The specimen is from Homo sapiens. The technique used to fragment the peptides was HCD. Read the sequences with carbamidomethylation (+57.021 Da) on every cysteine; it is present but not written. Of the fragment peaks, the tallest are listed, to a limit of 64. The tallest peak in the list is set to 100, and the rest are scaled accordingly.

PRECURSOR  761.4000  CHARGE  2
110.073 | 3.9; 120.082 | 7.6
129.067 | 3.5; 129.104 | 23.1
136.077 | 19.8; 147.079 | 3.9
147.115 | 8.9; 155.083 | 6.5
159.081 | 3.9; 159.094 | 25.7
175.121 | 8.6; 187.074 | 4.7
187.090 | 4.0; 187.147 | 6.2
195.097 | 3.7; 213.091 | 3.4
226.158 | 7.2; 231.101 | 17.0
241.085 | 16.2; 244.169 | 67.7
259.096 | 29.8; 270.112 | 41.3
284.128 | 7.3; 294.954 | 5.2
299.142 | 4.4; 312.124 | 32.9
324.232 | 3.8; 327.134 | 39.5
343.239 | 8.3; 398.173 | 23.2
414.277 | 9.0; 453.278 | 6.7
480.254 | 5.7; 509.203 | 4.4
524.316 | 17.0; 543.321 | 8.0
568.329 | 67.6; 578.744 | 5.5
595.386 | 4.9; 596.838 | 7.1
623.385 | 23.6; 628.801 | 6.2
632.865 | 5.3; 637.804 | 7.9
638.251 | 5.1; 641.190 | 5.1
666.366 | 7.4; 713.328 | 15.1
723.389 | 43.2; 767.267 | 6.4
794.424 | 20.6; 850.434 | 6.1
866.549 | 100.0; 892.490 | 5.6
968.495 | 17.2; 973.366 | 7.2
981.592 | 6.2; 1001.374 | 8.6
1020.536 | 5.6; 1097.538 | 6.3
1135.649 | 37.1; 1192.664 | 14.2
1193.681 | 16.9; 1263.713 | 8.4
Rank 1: EEAGPGDPLLEAVPK (high, 99%)
PTMs: none
Chemical formula: C67H108N16O24
Calculated monoisotopic mass: 1520.7722 Da
Mass error: +8.7 ppm
Intensity explained: 64%
Measured neutral mass: 1520.785 Da
Explained peaks: y1 +K at 147.12 | y2 +P at 244.17 | y3 +V at 343.24 | y4 +A at 414.28 | y5 +E at 543.32 | y8 +PLL at 866.55 | y11 +PGD at 1135.65 | y11++ at 568.33 | y12 +G at 1192.66 | y12++ at 596.84 | y13 +A at 1263.71 | b2 +EE at 259.10 | y1-H2O at 129.10 | y2-H2O at 226.16 | b2-H2O at 241.09 | b3-H2O at 312.12 | b7-H2O at 638.25 | a2 at 231.10 | internal-AG at 129.07 | internal-GP at 155.08 | internal-DP at 213.09 | internal-PGD at 270.11 | internal-PLL at 324.23 | internal-GPGD at 327.13 | internal-PLLE at 453.28 | internal-PGDPL at 480.25 | internal-PLLEA at 524.32 | internal-PLLEAV at 623.39